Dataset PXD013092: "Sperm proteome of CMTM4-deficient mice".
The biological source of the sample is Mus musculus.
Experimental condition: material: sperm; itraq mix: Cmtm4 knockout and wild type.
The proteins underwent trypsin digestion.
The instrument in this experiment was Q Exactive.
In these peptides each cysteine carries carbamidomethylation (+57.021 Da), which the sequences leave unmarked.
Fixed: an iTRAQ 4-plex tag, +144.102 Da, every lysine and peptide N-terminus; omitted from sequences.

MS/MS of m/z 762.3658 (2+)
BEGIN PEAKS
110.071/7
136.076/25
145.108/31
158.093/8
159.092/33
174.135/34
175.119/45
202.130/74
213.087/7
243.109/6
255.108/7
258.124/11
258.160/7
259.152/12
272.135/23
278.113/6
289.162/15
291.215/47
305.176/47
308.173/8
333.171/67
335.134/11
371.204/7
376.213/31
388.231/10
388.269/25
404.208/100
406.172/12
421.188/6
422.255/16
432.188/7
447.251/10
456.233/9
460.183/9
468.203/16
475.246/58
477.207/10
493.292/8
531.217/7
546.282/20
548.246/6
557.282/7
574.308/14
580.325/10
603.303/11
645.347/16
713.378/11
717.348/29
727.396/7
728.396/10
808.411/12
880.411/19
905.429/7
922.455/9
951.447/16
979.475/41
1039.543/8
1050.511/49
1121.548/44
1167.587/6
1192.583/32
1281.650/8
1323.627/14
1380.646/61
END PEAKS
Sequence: unassigned
Measured neutral mass: 1522.717 Da